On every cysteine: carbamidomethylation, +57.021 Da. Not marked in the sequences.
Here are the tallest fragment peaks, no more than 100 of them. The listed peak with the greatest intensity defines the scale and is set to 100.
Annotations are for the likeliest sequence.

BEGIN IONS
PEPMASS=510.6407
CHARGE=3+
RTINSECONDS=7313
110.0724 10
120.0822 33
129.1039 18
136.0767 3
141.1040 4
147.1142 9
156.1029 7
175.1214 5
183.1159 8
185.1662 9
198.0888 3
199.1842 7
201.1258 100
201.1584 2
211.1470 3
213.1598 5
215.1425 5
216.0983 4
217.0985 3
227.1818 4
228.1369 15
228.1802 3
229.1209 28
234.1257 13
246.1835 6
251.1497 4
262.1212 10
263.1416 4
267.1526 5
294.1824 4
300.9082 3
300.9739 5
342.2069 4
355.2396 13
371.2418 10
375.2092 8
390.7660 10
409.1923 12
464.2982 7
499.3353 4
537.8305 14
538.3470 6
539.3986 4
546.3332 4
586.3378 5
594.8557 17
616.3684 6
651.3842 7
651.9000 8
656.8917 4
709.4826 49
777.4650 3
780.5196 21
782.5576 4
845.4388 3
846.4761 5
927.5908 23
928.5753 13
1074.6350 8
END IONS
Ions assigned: 175.1214 is y1, 371.2418 is y3, 499.3353 is y4, 709.4826 is y6, 355.2396 is y6^2, 780.5196 is y7, 390.7660 is y7^2, 927.5908 is y8, 464.2982 is y8^2, 537.8305 is y9^2, 594.8557 is y10^2, 229.1209 is b2, 342.2069 is b3, 586.3378 is y10-NH3^2, 201.1258 is a2, 211.1470 is int(PL), 228.1369 is int(IN), 234.1257 is int(NF-CO), 262.1212 is int(NF), 375.2092 is int(INF), 409.1923 is int(NFF), 120.0822 is F immonium
Shortlist:
- DIINFFAPLKPVR (confidence 99%)
Modified residues: none | Calculated monoisotopic mass: 1528.8766 Da | Backbone bonds with an ion: 9 of 12 | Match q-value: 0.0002 | From protein: G-rich sequence factor 1 (GRSF1, Q12849) | Residues: 416-428 | Observed mass: 1528.900 Da | Peptide ends: one end was not made by the enzyme | Order not shown by the fragments: D1-I2, P8-L9, P11-V12

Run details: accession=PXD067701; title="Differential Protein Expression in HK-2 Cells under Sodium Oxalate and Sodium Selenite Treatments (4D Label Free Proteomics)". Sample: Homo sapiens. Conditions of this sample: strain: HK-2; material: cells. Proteolytic enzyme: trypsin. The instrument was Q Exactive, and the fragmentation method was HCD.